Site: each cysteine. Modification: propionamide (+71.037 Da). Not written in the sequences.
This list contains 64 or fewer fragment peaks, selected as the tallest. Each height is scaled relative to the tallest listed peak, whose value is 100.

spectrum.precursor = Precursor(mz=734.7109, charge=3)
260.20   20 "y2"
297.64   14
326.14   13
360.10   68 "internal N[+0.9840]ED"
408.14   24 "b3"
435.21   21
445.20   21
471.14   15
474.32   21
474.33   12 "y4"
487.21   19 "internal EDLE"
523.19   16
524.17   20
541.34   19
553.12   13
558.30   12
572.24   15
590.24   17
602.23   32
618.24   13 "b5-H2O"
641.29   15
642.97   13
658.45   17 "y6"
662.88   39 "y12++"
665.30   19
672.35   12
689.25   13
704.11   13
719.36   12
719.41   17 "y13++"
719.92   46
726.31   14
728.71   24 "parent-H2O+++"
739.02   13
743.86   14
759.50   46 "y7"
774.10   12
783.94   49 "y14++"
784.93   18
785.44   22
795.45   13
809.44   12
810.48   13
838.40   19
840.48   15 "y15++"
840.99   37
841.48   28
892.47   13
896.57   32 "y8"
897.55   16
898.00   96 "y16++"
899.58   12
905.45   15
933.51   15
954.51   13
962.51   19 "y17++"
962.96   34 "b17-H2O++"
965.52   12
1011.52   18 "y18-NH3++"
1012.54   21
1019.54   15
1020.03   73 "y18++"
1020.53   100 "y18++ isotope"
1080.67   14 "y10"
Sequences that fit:
1. YN[+0.9840]EDLELEDAIHTAILTLK	firm, 98%
Mods: deamidation on N2
Calculated monoisotopic mass: 2201.1103 Da
Intensity explained: 50%
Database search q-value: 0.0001
Protein match: Proteasome subunit alpha type-2 (PSMA2, P25787)
Location: 178-196
Observed mass: 2201.111 Da

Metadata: Sample from Homo sapiens. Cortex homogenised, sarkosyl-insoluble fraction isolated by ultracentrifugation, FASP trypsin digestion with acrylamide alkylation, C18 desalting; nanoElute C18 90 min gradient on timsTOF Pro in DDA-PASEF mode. Sample details: material: cerebral cortex; clinical group: chronic traumatic encephalopathy; extract: sarkosyl-insoluble fraction. Cleaved with trypsin. The measurements were made on timsTOF Pro.